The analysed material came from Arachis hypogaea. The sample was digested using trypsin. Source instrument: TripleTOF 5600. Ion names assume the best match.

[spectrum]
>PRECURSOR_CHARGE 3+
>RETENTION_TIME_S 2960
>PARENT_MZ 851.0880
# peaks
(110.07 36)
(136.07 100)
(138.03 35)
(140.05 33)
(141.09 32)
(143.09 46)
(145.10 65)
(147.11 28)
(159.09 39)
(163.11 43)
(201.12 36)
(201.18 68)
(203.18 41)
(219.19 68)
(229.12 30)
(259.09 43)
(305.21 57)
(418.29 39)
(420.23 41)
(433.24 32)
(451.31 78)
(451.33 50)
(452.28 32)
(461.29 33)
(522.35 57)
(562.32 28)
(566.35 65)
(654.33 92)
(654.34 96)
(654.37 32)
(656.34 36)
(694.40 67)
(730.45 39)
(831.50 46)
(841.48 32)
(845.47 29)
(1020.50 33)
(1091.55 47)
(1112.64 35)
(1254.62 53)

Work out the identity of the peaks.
[(654.34, "b3"), (451.31, "y1"), (694.40, "y3"), (566.35, "y2"), (1254.62, "b9"), (1091.55, "b8"), (1020.50, "b7"), (841.48, "y4"), (452.28, "b1")]

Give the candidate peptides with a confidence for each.
1. [iTRAQ8plex]-FSDPPGDAYLDDLFQDK[iTRAQ8plex], probability 0.99

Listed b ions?
b1, b3, b7, b8 and b9.

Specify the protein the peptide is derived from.
non-specific serine/threonine protein kinase (Ahy_B03g067841, A0A445A7V6), residues 468 to 484 (shared; other genes: 1).

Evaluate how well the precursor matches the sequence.
Error in ppm: -12.4 (calculated m/z 851.0986).